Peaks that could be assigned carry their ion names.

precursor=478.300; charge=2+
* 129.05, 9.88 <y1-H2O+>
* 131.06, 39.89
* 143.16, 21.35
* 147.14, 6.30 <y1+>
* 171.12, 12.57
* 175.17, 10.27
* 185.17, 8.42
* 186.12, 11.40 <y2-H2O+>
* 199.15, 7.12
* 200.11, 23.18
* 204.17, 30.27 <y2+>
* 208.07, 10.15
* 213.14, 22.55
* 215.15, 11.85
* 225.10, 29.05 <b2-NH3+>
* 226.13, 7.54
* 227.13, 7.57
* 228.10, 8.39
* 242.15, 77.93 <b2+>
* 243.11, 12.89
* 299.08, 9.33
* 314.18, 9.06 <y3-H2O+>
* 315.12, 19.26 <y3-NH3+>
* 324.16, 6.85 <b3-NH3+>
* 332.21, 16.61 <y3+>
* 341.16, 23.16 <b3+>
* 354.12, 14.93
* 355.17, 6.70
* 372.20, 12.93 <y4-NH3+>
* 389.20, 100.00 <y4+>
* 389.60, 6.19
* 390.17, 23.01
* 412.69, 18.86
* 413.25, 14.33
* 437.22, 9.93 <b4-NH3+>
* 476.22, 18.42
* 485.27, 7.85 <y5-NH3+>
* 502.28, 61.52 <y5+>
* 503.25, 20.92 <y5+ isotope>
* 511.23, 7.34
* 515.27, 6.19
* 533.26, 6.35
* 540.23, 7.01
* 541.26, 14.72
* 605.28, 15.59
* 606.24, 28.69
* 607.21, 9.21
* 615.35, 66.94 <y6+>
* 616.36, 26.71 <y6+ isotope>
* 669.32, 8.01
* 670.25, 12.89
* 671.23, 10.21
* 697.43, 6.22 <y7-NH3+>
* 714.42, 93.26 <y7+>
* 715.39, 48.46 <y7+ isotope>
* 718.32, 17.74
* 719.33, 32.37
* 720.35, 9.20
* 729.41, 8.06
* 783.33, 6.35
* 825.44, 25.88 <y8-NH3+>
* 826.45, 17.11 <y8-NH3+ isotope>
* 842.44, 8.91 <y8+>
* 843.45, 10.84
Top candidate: IQVLLGQGK (confidence 0.99)
Chemical formula: C43H78N12O12 | Explained intensity: 59% | From protein: Hemolysin-type calcium-binding region (Tery_1450, Q115T4)

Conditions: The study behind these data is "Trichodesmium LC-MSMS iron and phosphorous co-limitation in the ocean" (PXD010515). Organism(s): Trichodesmium erythraeum IMS101. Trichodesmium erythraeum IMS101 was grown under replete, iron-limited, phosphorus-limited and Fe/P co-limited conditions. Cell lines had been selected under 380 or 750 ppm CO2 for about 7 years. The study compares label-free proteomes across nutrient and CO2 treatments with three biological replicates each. Peptides were produced with trypsin as the protease. Which instrument? Orbitrap Fusion. Low-resolution MS/MS; allow 0.5 m/z on fragment masses.